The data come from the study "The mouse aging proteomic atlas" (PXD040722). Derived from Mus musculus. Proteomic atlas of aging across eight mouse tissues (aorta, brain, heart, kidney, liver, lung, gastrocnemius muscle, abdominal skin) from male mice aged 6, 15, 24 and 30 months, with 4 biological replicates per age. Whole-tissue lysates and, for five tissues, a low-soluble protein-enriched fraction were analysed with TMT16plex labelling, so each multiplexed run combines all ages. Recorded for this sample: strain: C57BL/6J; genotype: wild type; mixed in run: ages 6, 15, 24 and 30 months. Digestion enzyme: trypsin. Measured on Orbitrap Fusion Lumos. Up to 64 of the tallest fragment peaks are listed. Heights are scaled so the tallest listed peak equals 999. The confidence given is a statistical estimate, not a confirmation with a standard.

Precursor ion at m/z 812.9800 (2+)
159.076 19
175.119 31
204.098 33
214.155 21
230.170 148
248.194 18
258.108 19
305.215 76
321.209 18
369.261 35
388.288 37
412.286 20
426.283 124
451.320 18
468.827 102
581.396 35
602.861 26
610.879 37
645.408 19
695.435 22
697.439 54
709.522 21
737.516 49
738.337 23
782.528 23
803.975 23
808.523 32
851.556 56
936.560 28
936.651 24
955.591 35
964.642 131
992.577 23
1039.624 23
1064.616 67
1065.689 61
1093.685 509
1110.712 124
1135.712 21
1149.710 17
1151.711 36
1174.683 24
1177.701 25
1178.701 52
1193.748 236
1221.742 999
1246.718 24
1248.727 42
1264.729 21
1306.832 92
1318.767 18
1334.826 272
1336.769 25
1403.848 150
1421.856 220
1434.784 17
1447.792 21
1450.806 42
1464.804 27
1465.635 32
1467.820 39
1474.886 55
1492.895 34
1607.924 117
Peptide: (+304.21)-K(+304.21)NLEQISAN (99%)
Modified residues: a TMTpro tag on the N-terminus and a TMTpro tag on K1
Formula: C58[13C]14H123N15[15N]4O22
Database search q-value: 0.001
From protein: ATP-dependent 6-phosphofructokinase, muscle type (Pfkm, P47857)
Organism: Mus musculus
What each peak is: 204.098 (y2 +AN), 737.516 (b1 +(+304.21)-K(+304.21)), 851.556 (b2 +N), 964.642 (b3 +L), 1093.685 (b4 +E), 1221.742 (b5 +Q), 1334.826 (b6 +I), 1421.856 (b7 +S), 1492.895 (b8 +A), 602.861 (b5-NH3²⁺), 1403.848 (b7-H2O), 1474.886 (b8-H2O), 709.522 (a1), 936.651 (a3), 1065.689 (a4), 1193.748 (a5), 1306.832 (a6), 803.975 (p-H2O²⁺), 159.076 (internal SA), 258.108 (internal EQ), 305.215 (cleaved tag)